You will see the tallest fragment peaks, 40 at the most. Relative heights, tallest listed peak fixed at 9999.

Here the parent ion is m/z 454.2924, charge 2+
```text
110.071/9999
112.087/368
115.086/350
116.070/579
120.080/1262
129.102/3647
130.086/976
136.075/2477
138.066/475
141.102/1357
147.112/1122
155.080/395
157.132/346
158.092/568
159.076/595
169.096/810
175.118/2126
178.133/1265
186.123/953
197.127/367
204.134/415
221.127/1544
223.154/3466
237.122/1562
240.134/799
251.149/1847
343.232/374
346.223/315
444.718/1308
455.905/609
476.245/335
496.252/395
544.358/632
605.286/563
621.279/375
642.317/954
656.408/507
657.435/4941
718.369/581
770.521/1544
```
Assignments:
ion	m/z
Imm-H	110.07
Imm-R-NH3	112.09
y(1)-NH3	158.09
y(1)	175.12
a(2)	223.15
b(2)	251.15
b(3)-H2O	346.22
y(4)	544.36
y(5)	657.44
y(6)	770.52
Sequence: HILAK(cam)IR (medium)
Measured neutral mass: 906.570 Da

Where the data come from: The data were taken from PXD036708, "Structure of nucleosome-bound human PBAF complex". The sample is from Homo sapiens. Structural study of the recombinant 13-subunit human PBAF chromatin remodeling complex bound to an in vitro acetylated nucleosome in the ADP-BeF3 state. Cross-linking mass spectrometry of the PBAF-nucleosome complex supported cryo-EM model building; the three runs are repeat injections of one cross-linked sample. The sample: strain: Expi293F; material: purified recombinant PBAF complex bound to acetylated nucleosome; treatment: DSS cross-linking with ADP-BeF3. The digest was prepared with trypsin. Acquisition: HCD on Q Exactive.